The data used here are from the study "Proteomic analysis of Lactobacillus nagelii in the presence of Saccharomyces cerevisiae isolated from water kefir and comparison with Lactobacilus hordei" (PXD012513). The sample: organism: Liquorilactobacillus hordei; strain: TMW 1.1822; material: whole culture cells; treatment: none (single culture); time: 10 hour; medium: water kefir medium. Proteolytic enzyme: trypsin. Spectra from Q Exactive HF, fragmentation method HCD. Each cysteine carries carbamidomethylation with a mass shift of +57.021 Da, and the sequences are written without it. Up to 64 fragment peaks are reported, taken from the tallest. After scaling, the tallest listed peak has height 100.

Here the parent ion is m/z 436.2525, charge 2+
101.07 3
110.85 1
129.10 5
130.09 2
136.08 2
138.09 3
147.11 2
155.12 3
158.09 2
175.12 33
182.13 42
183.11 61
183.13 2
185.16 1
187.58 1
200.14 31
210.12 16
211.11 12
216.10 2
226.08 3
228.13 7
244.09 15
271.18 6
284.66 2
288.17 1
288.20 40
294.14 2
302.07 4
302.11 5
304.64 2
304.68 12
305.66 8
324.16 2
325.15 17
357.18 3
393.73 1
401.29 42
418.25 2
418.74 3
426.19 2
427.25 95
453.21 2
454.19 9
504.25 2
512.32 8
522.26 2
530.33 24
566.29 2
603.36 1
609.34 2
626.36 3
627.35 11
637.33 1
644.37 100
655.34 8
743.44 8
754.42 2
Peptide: QVNELLR
Posterior probability: 0.65
Lower-ranked matches: QVNEILR (0.35)
Mass alone cannot separate the I and L versions.
Assigned peaks (best match): 101.07 is a1, 158.09 is y1-NH3, 175.12 is y1, 200.14 is a2, 210.12 is b2-H2O, 211.11 is b2-NH3, 216.10 is int(NE-CO), 226.08 is int(NE-H2O), 228.13 is b2, 244.09 is int(NE), 271.18 is y2-NH3, 288.20 is y2, 324.16 is b3-H2O, 325.15 is b3-NH3, 357.18 is int(NEL), 401.29 is y3, 427.25 is parent-H2O++, 453.21 is b4-H2O, 454.19 is b4-NH3, 512.32 is y4-H2O, 530.33 is y4, 566.29 is b5-H2O, 626.36 is y5-H2O, 627.35 is y5-NH3, 644.37 is y5, 743.44 is y6